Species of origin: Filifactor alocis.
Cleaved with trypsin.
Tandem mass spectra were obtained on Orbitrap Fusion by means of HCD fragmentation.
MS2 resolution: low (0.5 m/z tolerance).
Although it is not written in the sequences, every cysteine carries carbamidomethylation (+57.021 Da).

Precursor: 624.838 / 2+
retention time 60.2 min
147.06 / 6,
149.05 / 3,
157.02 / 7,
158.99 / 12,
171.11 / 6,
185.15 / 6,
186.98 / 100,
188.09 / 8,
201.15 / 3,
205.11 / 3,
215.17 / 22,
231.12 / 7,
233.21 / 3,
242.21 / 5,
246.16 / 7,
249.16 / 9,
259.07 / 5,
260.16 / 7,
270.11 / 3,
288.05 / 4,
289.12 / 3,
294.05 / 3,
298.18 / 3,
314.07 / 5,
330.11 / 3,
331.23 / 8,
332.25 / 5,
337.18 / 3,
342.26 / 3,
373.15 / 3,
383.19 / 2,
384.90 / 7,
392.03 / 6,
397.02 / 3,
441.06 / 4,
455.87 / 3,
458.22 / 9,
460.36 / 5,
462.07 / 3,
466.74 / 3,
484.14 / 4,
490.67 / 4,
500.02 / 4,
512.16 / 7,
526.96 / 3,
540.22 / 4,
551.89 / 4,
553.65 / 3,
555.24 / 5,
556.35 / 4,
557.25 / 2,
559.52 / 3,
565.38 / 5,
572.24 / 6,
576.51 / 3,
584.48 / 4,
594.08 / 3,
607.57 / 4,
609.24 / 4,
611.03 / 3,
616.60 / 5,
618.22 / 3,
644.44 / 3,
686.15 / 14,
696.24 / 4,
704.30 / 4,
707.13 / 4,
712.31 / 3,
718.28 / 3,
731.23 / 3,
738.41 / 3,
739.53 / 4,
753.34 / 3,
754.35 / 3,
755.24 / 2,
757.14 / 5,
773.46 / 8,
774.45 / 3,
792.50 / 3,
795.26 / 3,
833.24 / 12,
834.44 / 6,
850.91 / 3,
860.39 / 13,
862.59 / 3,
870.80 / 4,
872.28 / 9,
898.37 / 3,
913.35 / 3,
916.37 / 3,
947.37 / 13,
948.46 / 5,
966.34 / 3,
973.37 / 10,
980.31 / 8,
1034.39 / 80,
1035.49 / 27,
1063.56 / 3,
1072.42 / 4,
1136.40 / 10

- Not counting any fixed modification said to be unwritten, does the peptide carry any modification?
  Negative.

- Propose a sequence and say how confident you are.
  * TISSSEALEALK | confident, 99%

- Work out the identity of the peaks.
  147.06 is y1, 186.98 is a2, 215.17 is b2, 260.16 is y2, 331.23 is y3, 458.22 is b5-H2O, 460.36 is y4, 644.44 is y6, 773.46 is y7, 774.45 is y7 iso1, 860.39 is y8, 947.37 is y9, 948.46 is y9 iso1, 1034.39 is y10, 1035.49 is y10 iso1

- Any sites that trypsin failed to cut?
  Zero.

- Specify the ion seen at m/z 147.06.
  m/z 147.06 is assigned as y1, that is, the last residue (K), charge 1+.